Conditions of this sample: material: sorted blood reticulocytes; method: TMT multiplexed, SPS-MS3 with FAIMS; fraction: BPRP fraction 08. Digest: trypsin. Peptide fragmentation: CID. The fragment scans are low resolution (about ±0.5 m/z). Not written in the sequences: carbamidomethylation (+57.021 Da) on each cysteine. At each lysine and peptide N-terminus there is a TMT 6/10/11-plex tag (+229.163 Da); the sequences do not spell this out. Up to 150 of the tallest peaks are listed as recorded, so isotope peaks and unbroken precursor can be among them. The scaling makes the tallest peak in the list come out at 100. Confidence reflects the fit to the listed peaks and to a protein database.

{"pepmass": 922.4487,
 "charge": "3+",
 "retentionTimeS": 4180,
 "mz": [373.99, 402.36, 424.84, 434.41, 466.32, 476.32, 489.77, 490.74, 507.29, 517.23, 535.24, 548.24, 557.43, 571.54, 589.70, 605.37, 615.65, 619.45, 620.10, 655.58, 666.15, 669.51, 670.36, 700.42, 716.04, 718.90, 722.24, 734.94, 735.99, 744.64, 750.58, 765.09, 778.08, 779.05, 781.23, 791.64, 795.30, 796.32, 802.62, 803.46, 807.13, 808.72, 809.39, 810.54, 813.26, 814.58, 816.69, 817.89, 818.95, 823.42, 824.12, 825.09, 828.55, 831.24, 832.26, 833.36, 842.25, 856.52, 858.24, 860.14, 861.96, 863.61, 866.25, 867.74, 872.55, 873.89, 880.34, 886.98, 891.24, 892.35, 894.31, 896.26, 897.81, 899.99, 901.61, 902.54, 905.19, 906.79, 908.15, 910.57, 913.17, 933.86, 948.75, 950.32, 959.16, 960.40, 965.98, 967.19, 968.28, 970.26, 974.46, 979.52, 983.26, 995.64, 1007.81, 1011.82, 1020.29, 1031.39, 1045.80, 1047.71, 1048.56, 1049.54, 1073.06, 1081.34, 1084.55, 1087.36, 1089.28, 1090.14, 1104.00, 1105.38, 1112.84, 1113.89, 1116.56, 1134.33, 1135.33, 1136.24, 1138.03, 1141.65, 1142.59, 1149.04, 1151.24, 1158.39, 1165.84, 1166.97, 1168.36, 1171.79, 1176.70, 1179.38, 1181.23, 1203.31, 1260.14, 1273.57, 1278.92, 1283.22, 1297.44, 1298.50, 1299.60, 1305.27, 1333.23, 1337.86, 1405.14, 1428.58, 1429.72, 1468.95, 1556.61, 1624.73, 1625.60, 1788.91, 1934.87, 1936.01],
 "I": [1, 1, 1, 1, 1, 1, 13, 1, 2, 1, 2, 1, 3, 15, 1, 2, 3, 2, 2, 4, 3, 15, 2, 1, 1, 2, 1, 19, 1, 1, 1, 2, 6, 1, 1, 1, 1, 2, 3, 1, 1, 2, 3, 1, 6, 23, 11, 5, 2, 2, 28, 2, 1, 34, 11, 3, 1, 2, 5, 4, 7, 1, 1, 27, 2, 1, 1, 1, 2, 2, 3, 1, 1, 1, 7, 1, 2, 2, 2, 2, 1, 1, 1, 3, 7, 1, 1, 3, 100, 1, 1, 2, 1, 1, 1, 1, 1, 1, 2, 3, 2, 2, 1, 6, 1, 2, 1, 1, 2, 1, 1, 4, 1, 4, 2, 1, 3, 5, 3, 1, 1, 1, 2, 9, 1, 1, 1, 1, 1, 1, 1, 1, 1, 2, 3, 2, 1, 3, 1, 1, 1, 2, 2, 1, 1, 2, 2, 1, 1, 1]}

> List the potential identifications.
* YKVEYPVMYSTDPENGHMF: near certain, 99%

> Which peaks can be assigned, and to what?
605.37 -> y5, 831.24 -> y7, 1134.33 -> y10, 1297.44 -> y11, 1428.58 -> y12, 894.31 -> y15²⁺, 489.77 -> b4²⁺, 1141.65 -> b5, 571.54 -> b5²⁺, 669.51 -> b7²⁺, 734.94 -> b8²⁺, 816.69 -> b9²⁺, 860.14 -> b10²⁺, 910.57 -> b11²⁺, 968.28 -> b12²⁺, 1138.03 -> b15²⁺, 1166.97 -> b16²⁺, 824.12 -> b17³⁺, 867.74 -> b18³⁺, 832.26 -> y7 M+1, 1135.33 -> y10 M+1, 1142.59 -> b5 M+1, 1298.50 -> y11 M+1, 1429.72 -> y12 M+1

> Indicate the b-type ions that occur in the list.
b4, b5, b7, b8, b9, b10, b11, b12, b15, b16, b17 and b18.

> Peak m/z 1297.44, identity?
The ion at m/z 1297.44 is y11, corresponding to the last 11 residues (YSTDPENGHMF), charge 1+.

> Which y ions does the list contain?
y5, y7, y10, y11, y12 and y15.